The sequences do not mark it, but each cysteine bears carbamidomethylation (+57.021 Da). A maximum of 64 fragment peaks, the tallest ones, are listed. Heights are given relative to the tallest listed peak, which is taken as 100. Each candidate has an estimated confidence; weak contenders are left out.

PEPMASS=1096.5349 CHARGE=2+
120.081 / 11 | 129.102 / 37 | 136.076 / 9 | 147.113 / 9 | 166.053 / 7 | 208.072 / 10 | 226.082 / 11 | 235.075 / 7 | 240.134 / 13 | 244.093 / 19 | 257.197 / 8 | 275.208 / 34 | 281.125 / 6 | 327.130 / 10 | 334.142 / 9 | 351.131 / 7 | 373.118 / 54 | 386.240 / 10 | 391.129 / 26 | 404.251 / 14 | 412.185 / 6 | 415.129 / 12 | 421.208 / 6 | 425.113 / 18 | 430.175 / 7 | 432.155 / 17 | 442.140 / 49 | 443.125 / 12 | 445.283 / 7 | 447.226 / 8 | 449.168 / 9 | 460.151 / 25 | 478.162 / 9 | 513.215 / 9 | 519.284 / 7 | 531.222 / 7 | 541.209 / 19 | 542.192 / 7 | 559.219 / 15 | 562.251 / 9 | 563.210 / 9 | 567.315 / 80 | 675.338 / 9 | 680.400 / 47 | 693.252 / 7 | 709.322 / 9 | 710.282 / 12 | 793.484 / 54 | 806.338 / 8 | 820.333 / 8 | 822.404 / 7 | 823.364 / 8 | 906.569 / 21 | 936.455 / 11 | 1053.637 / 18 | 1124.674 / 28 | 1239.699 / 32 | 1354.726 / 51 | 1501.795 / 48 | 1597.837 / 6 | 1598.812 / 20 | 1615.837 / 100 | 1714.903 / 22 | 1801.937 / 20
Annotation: 120.081 -> imm(F), 129.102 -> y1-H2O, 136.076 -> imm(Y), 147.113 -> y1, 226.082 -> b2-H2O, 235.075 -> internal M(+15.99)S, 244.093 -> b2, 257.197 -> y2-H2O, 275.208 -> y2, 327.130 -> b3-CH4SO, 334.142 -> internal M(+15.99)SV, 373.118 -> b3-H2O, 386.240 -> y3-H2O, 391.129 -> b3, 404.251 -> y3, 421.208 -> internal YEK, 445.283 -> internal AFIL, 447.226 -> internal DAFI, 449.168 -> internal FDDA, 460.151 -> b4-H2O, 478.162 -> b4, 519.284 -> internal LIYE, 559.219 -> b5-H2O, 567.315 -> y4, 680.400 -> y5, 793.484 -> y6, 820.333 -> b7-H2O, 906.569 -> y7, 1053.637 -> y8, 1124.674 -> y9, 1239.699 -> y10, 1354.726 -> y11, 1501.795 -> y12, 1597.837 -> y13-H2O, 1598.812 -> y13-NH3, 1615.837 -> y13, 1714.903 -> y14, 1801.937 -> y15
Candidate sequences: {"ENM(+15.99)SVNFDDAFILIYEKK": 0.99}
Modified residues: oxidation on M3
Molecular formula: C99H150N22O32S
Calculated monoisotopic mass: 2191.0507 Da
Precursor error: +2.1 ppm
Share of listed intensity explained: 76%
Cleavages seen: 16 of 17
Precursor neutral mass: 2191.055 Da

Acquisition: Organism(s): Borreliella burgdorferi. Experimental condition: run type: fraction series; strain: B31-5A4; extract: total proteome, high pH reversed-phase fractionation; fraction: fraction 5.